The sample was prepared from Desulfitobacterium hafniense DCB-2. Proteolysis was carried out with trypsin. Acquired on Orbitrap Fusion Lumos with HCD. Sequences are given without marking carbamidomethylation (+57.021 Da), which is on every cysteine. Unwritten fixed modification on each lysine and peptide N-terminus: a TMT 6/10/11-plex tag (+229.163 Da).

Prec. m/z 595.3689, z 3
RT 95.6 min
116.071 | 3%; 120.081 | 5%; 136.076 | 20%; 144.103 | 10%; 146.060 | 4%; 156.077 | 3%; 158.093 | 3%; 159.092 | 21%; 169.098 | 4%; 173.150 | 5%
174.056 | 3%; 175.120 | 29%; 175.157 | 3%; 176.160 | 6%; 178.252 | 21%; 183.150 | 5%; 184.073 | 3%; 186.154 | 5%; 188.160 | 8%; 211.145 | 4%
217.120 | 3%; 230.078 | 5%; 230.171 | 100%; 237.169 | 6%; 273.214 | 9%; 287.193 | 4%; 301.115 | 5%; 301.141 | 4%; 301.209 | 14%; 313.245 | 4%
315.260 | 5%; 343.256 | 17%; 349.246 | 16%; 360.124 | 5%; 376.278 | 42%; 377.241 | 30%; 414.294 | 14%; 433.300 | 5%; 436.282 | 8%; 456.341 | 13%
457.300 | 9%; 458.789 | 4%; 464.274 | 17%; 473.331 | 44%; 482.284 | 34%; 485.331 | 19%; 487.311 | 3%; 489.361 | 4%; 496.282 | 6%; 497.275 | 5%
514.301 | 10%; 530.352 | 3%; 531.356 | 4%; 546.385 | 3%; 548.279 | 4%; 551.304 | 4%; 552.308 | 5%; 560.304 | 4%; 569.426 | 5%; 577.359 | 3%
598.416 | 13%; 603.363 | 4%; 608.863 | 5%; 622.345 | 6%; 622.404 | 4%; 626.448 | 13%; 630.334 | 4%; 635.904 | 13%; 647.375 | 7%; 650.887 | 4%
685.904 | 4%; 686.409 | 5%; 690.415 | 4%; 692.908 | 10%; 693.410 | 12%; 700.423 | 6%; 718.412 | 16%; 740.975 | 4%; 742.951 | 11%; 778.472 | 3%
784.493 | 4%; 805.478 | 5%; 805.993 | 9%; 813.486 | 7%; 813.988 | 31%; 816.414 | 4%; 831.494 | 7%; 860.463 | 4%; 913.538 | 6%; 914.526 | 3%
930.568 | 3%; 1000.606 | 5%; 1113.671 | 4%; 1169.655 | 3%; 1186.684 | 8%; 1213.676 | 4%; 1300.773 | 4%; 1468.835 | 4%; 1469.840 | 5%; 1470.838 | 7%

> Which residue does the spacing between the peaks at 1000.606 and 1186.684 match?
The gap amounts to 186.078; the matching residue is tryptophan (W) at residue mass 186.079.

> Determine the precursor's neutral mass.
From (m/z − 1.00728) × 3 we get 1783.085 Da.

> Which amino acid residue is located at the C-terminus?
Arginine, R.

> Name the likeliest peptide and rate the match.
ALAIWEKPLER
ID confidence: firm, 99%

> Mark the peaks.
* 230.171 = tag ion
* 175.120 = y1
* 159.092 = immonium W
* 485.331 = b3
* 301.209 = b1
* 414.294 = b2
* 598.416 = b4
* 635.904 = b7^2
* 514.301 = y4
* 273.214 = a1
* 436.282 = y5^2
* 1186.684 = y7
* 913.538 = b6
* 497.275 = y4-NH3
* 1000.606 = y6
* 686.409 = y9^2 M+1
* 740.975 = b9^2
* 685.904 = y9^2
* 784.493 = b5
* 158.093 = y1-NH3
* 1169.655 = y7-NH3

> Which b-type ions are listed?
b1, b2, b3, b4, b5, b6, b7 and b9.

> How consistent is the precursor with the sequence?
With a calculated m/z of 595.3660, the error comes to +4.9 ppm.

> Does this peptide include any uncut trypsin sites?
Zero missed sites.

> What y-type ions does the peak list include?
y1, y4, y5, y6, y7 and y9.